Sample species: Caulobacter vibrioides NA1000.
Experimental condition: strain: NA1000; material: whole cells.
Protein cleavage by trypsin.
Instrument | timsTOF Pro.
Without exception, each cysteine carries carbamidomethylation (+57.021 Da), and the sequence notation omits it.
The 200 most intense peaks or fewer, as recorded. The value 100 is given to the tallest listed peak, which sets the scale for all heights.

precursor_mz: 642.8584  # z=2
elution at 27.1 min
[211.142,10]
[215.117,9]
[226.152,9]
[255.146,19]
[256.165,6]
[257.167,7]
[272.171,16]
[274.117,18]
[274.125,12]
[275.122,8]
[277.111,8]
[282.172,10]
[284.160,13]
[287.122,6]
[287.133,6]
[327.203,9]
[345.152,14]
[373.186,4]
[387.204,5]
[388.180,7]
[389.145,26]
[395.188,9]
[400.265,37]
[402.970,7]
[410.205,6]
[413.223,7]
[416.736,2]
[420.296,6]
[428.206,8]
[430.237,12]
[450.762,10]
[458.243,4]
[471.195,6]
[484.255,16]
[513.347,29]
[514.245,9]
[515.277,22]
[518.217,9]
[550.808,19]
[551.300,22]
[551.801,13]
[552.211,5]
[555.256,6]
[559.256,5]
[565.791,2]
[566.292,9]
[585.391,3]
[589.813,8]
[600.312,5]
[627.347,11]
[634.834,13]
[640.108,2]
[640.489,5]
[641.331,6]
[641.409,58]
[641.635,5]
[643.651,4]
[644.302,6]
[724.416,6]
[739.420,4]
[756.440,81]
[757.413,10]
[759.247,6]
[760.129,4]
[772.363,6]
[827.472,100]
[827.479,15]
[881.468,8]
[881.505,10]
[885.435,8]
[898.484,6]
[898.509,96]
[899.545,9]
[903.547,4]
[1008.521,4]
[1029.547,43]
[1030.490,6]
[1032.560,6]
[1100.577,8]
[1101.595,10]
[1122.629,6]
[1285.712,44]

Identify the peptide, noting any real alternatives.
1. ALAMAADGALKPR [near certain]

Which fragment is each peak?
226.15 → internal-KP
255.15 → y2-NH3
256.17 → b3
272.17 → y2
387.20 → b4
389.15 → internal-MAAD
400.27 → y3
458.24 → b5
513.35 → y4
515.28 → y10²⁺
756.44 → y7
772.36 → b9
827.47 → y8
898.51 → y9
1029.55 → y10
1100.58 → y11

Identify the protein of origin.
protein O-GlcNAc transferase (CCNA_03834, A0A0H3CG57), residues 554 to 566.